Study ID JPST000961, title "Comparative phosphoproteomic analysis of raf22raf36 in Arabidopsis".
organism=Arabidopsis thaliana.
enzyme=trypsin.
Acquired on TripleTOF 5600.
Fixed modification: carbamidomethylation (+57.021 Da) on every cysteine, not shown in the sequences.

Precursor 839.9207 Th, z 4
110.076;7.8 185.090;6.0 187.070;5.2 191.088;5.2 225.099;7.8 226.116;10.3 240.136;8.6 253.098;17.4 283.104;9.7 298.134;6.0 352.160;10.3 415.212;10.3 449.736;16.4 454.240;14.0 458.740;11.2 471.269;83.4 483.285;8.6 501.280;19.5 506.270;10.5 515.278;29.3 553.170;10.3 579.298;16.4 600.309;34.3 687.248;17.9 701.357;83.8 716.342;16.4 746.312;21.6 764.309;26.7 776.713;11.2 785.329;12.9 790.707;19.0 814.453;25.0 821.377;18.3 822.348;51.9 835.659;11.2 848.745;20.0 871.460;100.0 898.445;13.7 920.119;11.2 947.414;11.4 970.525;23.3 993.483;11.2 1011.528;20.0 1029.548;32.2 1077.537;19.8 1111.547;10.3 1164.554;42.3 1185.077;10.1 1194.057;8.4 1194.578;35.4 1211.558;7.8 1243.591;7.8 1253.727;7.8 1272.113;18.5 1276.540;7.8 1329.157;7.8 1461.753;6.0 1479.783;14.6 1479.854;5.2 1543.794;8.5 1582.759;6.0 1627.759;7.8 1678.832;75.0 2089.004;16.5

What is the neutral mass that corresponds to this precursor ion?
3355.654 Da, calculated as (m/z − 1.00728) × 4.

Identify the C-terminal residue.
R = arginine.

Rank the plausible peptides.
DHVLNHLSIPAACFTHPEISM[Oxidation]VGLTEPQAR - 99%

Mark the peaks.
m/z 471.27: y4
m/z 600.31: y5
m/z 701.36: y6
m/z 814.45: y7
m/z 871.46: y8
m/z 970.53: y9
m/z 1543.79: y14
m/z 2089.00: y18
m/z 1164.55: y21^2
m/z 776.71: y21^3
m/z 253.10: b2
m/z 352.16: b3
m/z 579.30: b5
m/z 716.34: b6
m/z 415.21: b7^2
m/z 458.74: b8^2
m/z 1029.55: b9
m/z 515.28: b9^2
m/z 1194.06: b21^2
m/z 1243.59: b22^2
m/z 1272.11: b23^2
m/z 454.24: y4-NH3
m/z 1479.78: y14-CH4SO
m/z 898.45: b8-H2O
m/z 449.74: b8-H2O^2
m/z 1011.53: b9-H2O
m/z 506.27: b9-H2O^2
m/z 1111.55: b20-H2O^2
m/z 1185.08: b21-H2O^2
m/z 1582.76: b29-H2O^2
m/z 225.10: a2
m/z 835.66: prec-NH3^4
m/z 1678.83: prec^2
m/z 240.14: int(PAA)

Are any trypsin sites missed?
Missed cleavages: none.